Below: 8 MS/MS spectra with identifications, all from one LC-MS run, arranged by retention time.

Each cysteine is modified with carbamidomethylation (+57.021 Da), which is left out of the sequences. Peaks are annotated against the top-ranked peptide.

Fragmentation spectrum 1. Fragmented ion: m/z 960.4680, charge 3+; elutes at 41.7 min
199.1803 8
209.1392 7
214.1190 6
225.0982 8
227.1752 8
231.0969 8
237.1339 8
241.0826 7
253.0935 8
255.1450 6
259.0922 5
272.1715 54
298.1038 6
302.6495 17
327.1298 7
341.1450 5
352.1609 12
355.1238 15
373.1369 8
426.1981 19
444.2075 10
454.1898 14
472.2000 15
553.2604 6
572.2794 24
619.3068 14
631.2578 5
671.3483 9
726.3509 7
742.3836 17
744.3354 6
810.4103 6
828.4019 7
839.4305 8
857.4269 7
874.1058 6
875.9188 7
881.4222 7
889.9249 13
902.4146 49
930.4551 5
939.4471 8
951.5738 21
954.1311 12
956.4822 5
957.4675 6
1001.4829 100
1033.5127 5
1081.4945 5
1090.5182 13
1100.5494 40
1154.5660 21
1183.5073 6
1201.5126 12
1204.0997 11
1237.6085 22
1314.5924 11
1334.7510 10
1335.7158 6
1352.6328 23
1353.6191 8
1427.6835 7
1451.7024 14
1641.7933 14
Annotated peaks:
* 272.1715 = y2
* 572.2794 = y5
* 671.3483 = y6
* 742.3836 = y7
* 902.4146 = y8
* 1001.4829 = y9
* 1100.5494 = y10
* 1237.6085 = y11
* 619.3068 = y11 2+
* 1352.6328 = y12
* 1451.7024 = y13
* 726.3509 = y13 2+
* 839.4305 = y15 2+
* 1090.5182 = y19 2+
* 1154.5660 = y20 2+
* 1204.0997 = y21 2+
* 874.1058 = y24 3+
* 259.0922 = b2
* 373.1369 = b4
* 472.2000 = b5
* 828.4019 = b8
* 1201.5126 = b11
* 1314.5924 = b12
* 1427.6835 = b13
* 1641.7933 = b15
* 889.9249 = b16 2+
* 939.4471 = b17 2+
* 255.1450 = y2-NH3
* 241.0826 = b2-H2O
* 298.1038 = b3-H2O
* 355.1238 = b4-H2O
* 454.1898 = b5-H2O
* 553.2604 = b6-H2O
* 810.4103 = b8-H2O
* 1183.5073 = b11-H2O
* 881.4222 = b16-NH3 2+
* 930.4551 = b17-H2O 2+
* 231.0969 = a2
* 444.2075 = a5
* 954.1311 = parent-H2O 3+
* 199.1803 = int. LI-CO
* 209.1392 = int. HV-CO
* 214.1190 = int. GGV
* 225.0982 = int. DH-CO
* 227.1752 = int. LI
* 237.1339 = int. HV
* 253.0935 = int. DH
* 341.1450 = int. NEP
* 352.1609 = int. VDH
Putative peptide: EEGGVVKEEEDLIVDHVVCAVGNEPR as its M+1 isotope
P(correct): 99%
Matched intensity: 84%
Backbone bonds with an ion: 18 of 25

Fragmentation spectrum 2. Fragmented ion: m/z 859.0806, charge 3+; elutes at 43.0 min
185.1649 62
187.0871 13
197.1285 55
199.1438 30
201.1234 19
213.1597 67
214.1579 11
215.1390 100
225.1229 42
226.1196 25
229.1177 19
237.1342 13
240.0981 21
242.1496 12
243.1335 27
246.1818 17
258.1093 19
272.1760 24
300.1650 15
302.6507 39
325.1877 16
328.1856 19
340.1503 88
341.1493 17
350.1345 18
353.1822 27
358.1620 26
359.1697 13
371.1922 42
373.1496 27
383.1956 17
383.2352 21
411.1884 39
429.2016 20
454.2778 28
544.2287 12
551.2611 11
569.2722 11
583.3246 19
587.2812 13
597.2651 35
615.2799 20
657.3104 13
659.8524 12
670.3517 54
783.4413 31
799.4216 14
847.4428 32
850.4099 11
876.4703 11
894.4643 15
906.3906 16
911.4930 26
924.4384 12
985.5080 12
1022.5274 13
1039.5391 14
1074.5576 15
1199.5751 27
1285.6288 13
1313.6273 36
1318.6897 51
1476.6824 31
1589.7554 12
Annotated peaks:
* 246.1818 = y2
* 383.2352 = y3
* 454.2778 = y4
* 583.3246 = y5
* 670.3517 = y6
* 783.4413 = y7
* 911.4930 = y8
* 1039.5391 = y9
* 1199.5751 = y10
* 1313.6273 = y11
* 657.3104 = y11 2+
* 1476.6824 = y12
* 1589.7554 = y13
* 243.1335 = b2
* 358.1620 = b3
* 429.2016 = b4
* 615.2799 = b5
* 894.4643 = y8-NH3
* 1022.5274 = y9-NH3
* 850.4099 = y14-H2O 2+
* 225.1229 = b2-H2O
* 340.1503 = b3-H2O
* 411.1884 = b4-H2O
* 597.2651 = b5-H2O
* 215.1390 = a2
* 587.2812 = a5
* 201.1234 = int. LS
* 229.1177 = int. LD
* 237.1342 = int. HV
* 240.0981 = int. EQ-H2O
* 242.1496 = int. QL
* 258.1093 = int. EQ
* 353.1822 = int. IEQ-H2O
* 371.1922 = int. IEQ
* 373.1496 = int. DAW
Putative peptide: ELDAWIEQLYNCQQLSEAHVK as its M+1 isotope
P(correct): 90%
Other contenders: ELDAWIEQ[+0.9840]LYNCQQLSEAHVK (10%)
Matched intensity: 59%
Backbone bonds with an ion: 16 of 20

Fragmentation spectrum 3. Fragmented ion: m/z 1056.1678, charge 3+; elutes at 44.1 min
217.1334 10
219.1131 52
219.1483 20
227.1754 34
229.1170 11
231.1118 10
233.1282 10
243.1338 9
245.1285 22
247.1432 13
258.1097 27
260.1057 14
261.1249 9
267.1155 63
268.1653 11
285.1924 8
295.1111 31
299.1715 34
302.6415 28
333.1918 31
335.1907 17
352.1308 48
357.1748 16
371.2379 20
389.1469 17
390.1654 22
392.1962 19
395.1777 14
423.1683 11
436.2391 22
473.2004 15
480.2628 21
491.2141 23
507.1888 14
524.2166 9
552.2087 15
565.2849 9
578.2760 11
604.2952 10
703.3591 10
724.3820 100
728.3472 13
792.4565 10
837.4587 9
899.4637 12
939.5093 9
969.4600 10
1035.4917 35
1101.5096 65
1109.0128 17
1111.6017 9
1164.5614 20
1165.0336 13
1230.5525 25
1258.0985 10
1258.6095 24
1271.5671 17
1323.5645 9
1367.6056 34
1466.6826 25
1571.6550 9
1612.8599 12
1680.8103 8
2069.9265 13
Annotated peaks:
* 335.1907 = y3
* 436.2391 = y4
* 565.2849 = y5
* 728.3472 = y6
* 1101.5096 = y9
* 1230.5525 = y10
* 1367.6056 = y11
* 1466.6826 = y12
* 1680.8103 = y14
* 1035.4917 = y17 2+
* 1109.0128 = y18 2+
* 1258.0985 = y21 2+
* 295.1111 = b2
* 352.1308 = b3
* 423.1683 = b4
* 552.2087 = b5
* 267.1155 = a2
* 524.2166 = a5
* 258.1097 = int. GAE
* 260.1057 = int. MGA
* 299.1715 = int. GIQ
* 357.1748 = int. GAEV
* 389.1469 = int. MGAE
* 390.1654 = int. PYE
* 491.2141 = int. PYET
* 604.2952 = int. PYETI
* 1258.6095 = y21 2+ 13C
Putative peptide: YMGAEVGIQFPYETIVHEPFEYETSTK as its M+1 isotope
P(correct): 99%
Matched intensity: 50%
Backbone bonds with an ion: 16 of 26

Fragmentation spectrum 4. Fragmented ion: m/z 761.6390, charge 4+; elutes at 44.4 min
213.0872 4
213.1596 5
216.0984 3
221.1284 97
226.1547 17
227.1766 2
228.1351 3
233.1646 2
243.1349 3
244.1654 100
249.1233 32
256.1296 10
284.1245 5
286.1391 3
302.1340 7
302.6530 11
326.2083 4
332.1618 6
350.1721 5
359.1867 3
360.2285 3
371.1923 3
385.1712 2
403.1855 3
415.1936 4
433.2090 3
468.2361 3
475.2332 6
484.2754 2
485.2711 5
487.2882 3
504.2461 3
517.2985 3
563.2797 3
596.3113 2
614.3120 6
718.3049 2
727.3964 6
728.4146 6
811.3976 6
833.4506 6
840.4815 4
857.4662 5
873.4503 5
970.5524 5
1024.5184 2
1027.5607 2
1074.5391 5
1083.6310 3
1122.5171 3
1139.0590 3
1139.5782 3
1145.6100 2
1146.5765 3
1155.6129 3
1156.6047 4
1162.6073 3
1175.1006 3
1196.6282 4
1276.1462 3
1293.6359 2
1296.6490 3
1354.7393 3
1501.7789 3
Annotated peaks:
* 244.1654 = y2
* 359.1867 = y3
* 487.2882 = y4
* 857.4662 = y7
* 970.5524 = y8
* 1083.6310 = y9
* 1145.6100 = y19 2+
* 249.1233 = b2
* 350.1721 = b3
* 226.1547 = y2-H2O
* 332.1618 = b3-H2O
* 433.2090 = b4-H2O
* 504.2461 = b5-H2O
* 221.1284 = a2
* 213.0872 = int. DP
* 216.0984 = int. TN
* 227.1766 = int. LL
* 243.1349 = int. LE
* 284.1245 = int. TAE-H2O
* 302.1340 = int. TAE
* 371.1923 = int. LEQ
* 403.1855 = int. TTAE
* 415.1936 = int. TNAQ
* 484.2754 = int. LLEQ
* 485.2711 = int. QLKD
Putative peptide: TFTTAETMTNAQFAKEWLLEQLKDPK as its M+2 isotope
P(correct): 85%
Matched intensity: 68%
Backbone bonds with an ion: 9 of 25

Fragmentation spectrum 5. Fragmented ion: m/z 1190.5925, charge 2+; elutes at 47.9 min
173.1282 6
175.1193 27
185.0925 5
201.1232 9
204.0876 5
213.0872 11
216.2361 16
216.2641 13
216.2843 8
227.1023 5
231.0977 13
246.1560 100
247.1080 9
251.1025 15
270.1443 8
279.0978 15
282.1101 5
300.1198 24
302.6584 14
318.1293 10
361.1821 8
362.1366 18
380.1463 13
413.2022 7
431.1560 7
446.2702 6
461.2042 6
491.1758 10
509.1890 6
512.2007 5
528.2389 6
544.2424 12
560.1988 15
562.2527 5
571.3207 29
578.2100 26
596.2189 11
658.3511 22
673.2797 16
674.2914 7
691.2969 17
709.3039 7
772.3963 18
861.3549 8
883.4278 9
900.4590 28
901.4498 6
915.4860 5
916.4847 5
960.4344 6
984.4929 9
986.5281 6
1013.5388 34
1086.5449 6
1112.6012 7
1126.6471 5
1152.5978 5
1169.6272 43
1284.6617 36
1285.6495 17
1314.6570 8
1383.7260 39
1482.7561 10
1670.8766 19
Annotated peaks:
* 175.1193 = y1
* 246.1560 = y2
* 361.1821 = y3
* 571.3207 = y5
* 658.3511 = y6
* 772.3963 = y7
* 900.4590 = y8
* 1013.5388 = y9
* 1112.6012 = y10
* 1169.6272 = y11
* 1284.6617 = y12
* 1383.7260 = y13
* 1670.8766 = y16
* 279.0978 = b2
* 380.1463 = b3
* 509.1890 = b4
* 596.2189 = b5
* 709.3039 = b6
* 883.4278 = y8-NH3
* 1152.5978 = y11-NH3
* 362.1366 = b3-H2O
* 491.1758 = b4-H2O
* 578.2100 = b5-H2O
* 691.2969 = b6-H2O
* 251.1025 = a2
* 173.1282 = int. SI-CO
* 185.0925 = int. SP
* 201.1232 = int. SI
* 213.0872 = int. TE-H2O
* 231.0977 = int. TE
* 300.1198 = int. TES-H2O
* 318.1293 = int. TES
* 413.2022 = int. SPID
Putative peptide: DYTESISTVVDGVIQNSPIDAR as its M+1 isotope
P(correct): 99%
Matched intensity: 71%
Backbone bonds with an ion: 17 of 21

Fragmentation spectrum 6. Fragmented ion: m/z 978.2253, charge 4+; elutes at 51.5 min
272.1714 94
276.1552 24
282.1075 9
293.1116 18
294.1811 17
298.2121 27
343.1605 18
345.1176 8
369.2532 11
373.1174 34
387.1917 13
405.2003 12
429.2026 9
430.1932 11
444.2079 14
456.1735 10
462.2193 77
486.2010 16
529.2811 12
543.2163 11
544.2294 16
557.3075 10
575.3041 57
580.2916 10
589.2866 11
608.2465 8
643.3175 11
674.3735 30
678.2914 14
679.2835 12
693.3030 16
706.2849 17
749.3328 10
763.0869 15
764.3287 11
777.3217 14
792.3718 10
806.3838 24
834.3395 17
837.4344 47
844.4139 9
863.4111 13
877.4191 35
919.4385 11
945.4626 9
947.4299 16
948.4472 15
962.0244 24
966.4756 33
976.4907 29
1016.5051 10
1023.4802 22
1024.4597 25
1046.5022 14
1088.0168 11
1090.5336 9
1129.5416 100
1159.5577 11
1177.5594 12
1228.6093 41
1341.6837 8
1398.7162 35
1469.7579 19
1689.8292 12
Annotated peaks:
* 276.1552 = y2
* 405.2003 = y3
* 462.2193 = y4
* 575.3041 = y5
* 674.3735 = y6
* 837.4344 = y7
* 966.4756 = y8
* 1129.5416 = y9
* 1228.6093 = y10
* 1341.6837 = y11
* 1398.7162 = y12
* 1469.7579 = y13
* 1689.8292 = y15
* 1088.0168 = y19 2+
* 298.2121 = b3
* 369.2532 = b4
* 529.2811 = b5
* 643.3175 = b7
* 806.3838 = b8
* 877.4191 = b9
* 976.4907 = b10
* 1090.5336 = b11
* 1177.5594 = b12
* 387.1917 = y3-H2O
* 444.2079 = y4-H2O
* 1159.5577 = b12-H2O
* 293.1116 = int. YE
* 343.1605 = int. LND
* 373.1174 = int. PDC
* 430.1932 = int. SLND
* 456.1735 = int. YEY
* 486.2010 = int. PDCL
* 706.2849 = int. PDCLGY
Putative peptide: LALACGGYAVNSLNDLTPDCLGYAGLVYEYVLGEEK as its M+2 isotope
P(correct): 90%
Other contenders: LALACGGYAVNSLN[+0.9840]DLTPDCLGYAGLVYEYVLGEEK as its M+1 isotope (5%)
Matched intensity: 63%
Backbone bonds with an ion: 23 of 35

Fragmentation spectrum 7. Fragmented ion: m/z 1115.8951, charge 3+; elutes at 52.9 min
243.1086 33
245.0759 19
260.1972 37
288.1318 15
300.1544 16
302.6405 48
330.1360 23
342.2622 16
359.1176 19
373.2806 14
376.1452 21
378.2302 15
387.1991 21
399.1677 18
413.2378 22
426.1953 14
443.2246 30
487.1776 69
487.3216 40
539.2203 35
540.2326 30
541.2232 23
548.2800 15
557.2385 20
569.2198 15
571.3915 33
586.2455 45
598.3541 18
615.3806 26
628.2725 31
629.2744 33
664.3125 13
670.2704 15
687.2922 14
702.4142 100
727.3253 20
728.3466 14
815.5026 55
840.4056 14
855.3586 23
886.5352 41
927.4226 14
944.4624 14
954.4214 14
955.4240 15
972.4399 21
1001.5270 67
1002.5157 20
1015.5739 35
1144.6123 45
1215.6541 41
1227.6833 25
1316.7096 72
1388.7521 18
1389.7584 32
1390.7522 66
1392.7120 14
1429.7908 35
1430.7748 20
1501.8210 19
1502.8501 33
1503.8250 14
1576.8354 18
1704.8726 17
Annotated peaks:
* 260.1972 = y2
* 373.2806 = y3
* 487.3216 = y4
* 615.3806 = y5
* 702.4142 = y6
* 815.5026 = y7
* 886.5352 = y8
* 1015.5739 = y9
* 1144.6123 = y10
* 1215.6541 = y11
* 1316.7096 = y12
* 1429.7908 = y13
* 245.0759 = b2
* 359.1176 = b3
* 487.1776 = b4
* 586.2455 = b5
* 687.2922 = b6
* 972.4399 = b8
* 598.3541 = y5-NH3
* 569.2198 = b5-NH3
* 670.2704 = b6-NH3
* 855.3586 = b7-H2O
* 954.4214 = b8-H2O
* 955.4240 = b8-NH3
* 243.1086 = int. NQ
* 288.1318 = int. TW
* 387.1991 = int. VTW
* 443.2246 = int. NQVT
Putative peptide: DENQVTWVLNSLDNTWITAEEAISQNILK as its M+1 isotope
P(correct): 95%
Matched intensity: 52%
Backbone bonds with an ion: 18 of 28

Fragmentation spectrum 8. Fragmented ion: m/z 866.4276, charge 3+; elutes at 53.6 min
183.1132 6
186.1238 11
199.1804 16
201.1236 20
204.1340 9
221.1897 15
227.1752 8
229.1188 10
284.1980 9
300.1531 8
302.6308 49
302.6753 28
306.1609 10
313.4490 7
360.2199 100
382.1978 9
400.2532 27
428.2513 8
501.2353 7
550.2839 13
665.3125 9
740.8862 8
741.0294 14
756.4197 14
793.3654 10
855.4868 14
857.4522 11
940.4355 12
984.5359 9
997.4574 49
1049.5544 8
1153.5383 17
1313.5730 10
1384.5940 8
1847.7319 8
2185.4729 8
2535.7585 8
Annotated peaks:
* 306.1609 = y2
* 550.2839 = y4
* 665.3125 = y5
* 793.3654 = y6
* 940.4355 = y7
* 997.4574 = y8
* 1153.5383 = y10
* 1313.5730 = y11
* 1384.5940 = y12
* 201.1236 = b2
* 756.4197 = b8
* 855.4868 = b9
* 428.2513 = b9 2+
* 984.5359 = b10
* 183.1132 = b2-H2O
* 284.1980 = int. IAV
* 300.1531 = int. GEI
Putative peptide: TVGKGEIAVEVEACGVGFQDLMMR as its M+1 isotope
P(correct): 99%
Matched intensity: 39%
Backbone bonds with an ion: 13 of 23

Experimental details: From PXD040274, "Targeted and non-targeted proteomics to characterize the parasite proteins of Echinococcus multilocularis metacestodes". Taxon: Echinococcus multilocularis. Proteins were subjected to digestion with trypsin. Precursors were fragmented using HCD.